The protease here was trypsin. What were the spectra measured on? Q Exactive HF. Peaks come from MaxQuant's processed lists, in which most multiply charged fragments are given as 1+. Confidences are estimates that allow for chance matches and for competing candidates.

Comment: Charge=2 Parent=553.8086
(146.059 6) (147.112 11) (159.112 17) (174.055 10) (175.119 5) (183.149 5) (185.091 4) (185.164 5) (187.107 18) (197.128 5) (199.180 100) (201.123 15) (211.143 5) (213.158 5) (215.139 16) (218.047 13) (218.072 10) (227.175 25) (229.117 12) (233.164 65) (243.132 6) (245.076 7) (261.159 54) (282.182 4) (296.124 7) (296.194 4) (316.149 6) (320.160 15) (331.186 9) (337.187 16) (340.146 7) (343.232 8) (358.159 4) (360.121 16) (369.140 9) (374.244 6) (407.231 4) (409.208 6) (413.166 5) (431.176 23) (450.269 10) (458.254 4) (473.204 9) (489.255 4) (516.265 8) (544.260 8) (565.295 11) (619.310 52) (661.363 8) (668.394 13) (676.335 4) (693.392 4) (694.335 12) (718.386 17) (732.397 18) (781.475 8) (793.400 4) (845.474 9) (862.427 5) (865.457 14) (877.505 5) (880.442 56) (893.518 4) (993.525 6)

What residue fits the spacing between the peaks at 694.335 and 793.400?
The gap equals 99.065 and corresponds to valine (V), which has a residue mass of 99.068.

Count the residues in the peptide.
Number of residues: 9.

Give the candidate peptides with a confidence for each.
1. LISVEDLW(kyn)K	0.90

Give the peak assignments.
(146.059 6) [unassigned] (147.112 11) [y(1)+] (159.112 17) [unassigned] (174.055 10) [unassigned] (175.119 5) [unassigned] (183.149 5) [unassigned] (185.091 4) [unassigned] (185.164 5) [unassigned] (187.107 18) [unassigned] (197.128 5) [unassigned] (199.180 100) [a(2)+] (201.123 15) [unassigned] (211.143 5) [unassigned] (213.158 5) [unassigned] (215.139 16) [unassigned] (218.047 13) [unassigned] (218.072 10) [unassigned] (227.175 25) [b(2)+] (229.117 12) [unassigned] (233.164 65) [unassigned] (243.132 6) [unassigned] (245.076 7) [unassigned] (261.159 54) [unassigned] (282.182 4) [unassigned] (296.124 7) [unassigned] (296.194 4) [b(3)-H2O+] (316.149 6) [internal SVE] (320.160 15) [y(2)-NH3+] (331.186 9) [unassigned] (337.187 16) [y(2)+] (340.146 7) [unassigned] (343.232 8) [unassigned] (358.159 4) [internal EDL] (360.121 16) [unassigned] (369.140 9) [unassigned] (374.244 6) [unassigned] (407.231 4) [unassigned] (409.208 6) [unassigned] (413.166 5) [unassigned] (431.176 23) [internal SVED] (450.269 10) [y(3)+] (458.254 4) [unassigned] (473.204 9) [unassigned] (489.255 4) [unassigned] (516.265 8) [unassigned] (544.260 8) [unassigned] (565.295 11) [y(4)+] (619.310 52) [unassigned] (661.363 8) [unassigned] (668.394 13) [unassigned] (676.335 4) [y(5)-H2O+] (693.392 4) [unassigned] (694.335 12) [y(5)+] (718.386 17) [unassigned] (732.397 18) [unassigned] (781.475 8) [unassigned] (793.400 4) [y(6)+] (845.474 9) [unassigned] (862.427 5) [y(7)-H2O+] (865.457 14) [unassigned] (877.505 5) [unassigned] (880.442 56) [y(7)+] (893.518 4) [unassigned] (993.525 6) [y(8)+]